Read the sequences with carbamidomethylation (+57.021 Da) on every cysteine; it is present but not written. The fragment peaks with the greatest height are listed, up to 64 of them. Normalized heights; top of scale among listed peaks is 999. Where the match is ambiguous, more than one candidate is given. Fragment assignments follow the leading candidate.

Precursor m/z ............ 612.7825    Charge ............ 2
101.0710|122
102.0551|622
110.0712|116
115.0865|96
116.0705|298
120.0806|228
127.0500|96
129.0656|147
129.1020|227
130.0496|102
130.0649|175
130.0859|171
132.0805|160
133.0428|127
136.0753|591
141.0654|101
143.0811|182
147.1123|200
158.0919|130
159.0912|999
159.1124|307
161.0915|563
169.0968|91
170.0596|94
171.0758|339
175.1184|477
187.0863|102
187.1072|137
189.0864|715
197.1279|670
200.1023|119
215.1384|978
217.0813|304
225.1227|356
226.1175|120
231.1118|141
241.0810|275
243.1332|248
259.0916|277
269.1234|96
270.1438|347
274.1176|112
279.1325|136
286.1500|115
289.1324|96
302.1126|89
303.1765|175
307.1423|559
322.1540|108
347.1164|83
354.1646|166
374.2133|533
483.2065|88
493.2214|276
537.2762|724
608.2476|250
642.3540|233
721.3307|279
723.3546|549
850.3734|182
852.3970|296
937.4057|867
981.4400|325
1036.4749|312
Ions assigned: E immonium (102.0551); y1-H2O (129.1020); y1-NH3 (130.0859); C(cam) immonium (133.0428); y1 (147.1123); W immonium (159.0912); a2 (161.0915); b2-H2O (171.0758); b2 (189.0864); b3-H2O (270.1438); y2-H2O (289.1324); y2 (307.1423); y3 (493.2214); y4 (608.2476); y5 (721.3307); y6 (850.3734); y7 (937.4057); y8 (1036.4749)
Putative peptide: TSVSELDWCK
Chance of being right: 0.99
Calculated mass: 1223.5492 Da | Error: +1.0 ppm | Backbone bonds with an ion: 8 of 9 | Measured neutral mass: 1223.550 Da

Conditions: The biological material was derived from Brugia malayi. The sample: material: microfilariae; time: microfilariae; treatment: PNGase F deglycosylation in 18O water; extract: total tryptic peptides (no enrichment). Proteins were proteolysed with trypsin. Fragmentation was carried out by HCD, with Q Exactive as the instrument.